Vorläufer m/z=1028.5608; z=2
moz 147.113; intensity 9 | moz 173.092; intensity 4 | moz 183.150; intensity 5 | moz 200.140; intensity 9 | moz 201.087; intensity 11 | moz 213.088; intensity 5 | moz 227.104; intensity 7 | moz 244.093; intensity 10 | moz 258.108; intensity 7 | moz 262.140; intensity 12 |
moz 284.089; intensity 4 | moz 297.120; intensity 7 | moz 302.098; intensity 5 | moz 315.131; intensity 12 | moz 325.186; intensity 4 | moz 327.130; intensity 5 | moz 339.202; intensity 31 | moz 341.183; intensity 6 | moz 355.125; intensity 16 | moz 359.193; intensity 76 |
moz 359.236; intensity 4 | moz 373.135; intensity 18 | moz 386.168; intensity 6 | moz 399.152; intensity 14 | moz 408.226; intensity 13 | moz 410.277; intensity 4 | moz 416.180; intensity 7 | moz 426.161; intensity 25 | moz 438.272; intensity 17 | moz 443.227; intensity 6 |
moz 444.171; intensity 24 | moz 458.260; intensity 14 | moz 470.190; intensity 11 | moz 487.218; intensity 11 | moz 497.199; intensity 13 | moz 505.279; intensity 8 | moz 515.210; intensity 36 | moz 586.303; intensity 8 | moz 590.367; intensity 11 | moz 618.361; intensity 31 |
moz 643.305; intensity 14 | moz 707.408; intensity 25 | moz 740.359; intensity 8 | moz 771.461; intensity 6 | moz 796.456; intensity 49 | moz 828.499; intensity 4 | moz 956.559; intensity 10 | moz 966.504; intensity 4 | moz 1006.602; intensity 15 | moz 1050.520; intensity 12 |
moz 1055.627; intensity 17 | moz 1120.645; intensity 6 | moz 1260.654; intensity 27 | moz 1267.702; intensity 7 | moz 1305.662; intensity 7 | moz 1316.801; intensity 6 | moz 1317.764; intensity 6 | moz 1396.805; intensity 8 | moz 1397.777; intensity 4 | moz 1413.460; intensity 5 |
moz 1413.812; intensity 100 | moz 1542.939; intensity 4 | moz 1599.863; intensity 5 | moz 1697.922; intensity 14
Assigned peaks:
y1	147.113
y2	262.140
y3	359.193
y4	458.260
y7	796.456
y9	1006.602
y10	1120.645
y13	1413.812
y13^2	707.408
y14^2	771.461
b2	201.087
b3	258.108
b4	373.135
b5	444.171
b6	515.210
b7	643.305
b8	740.359
b11	1050.520
b13	1260.654
b17	1697.922
y3-H2O	341.183
b4-H2O	355.125
b5-H2O	426.161
b6-H2O	497.199
a2	173.092
a5	416.180
a6	487.218
int. AK	200.140
int. PD	213.088
int. GDA	244.093
int. EGD-H2O	284.089
int. EGD	302.098
int. GDAA	315.131
int. NPI	325.186
int. PLQ	339.202
int. PPVN	408.226
int. PLQV	438.272
int. PPVNP	505.279
int. PPVNPI	618.361
ID: AEGDAAKPPVNPIPLQVPDK - 0.99
Chemical formula: C92H150N24O29; Theoretical neutral mass: 2055.1001 Da; Share of listed intensity explained: 80%; Cleavages seen: 14 of 19

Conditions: Digest: trypsin. Frag. method: HCD.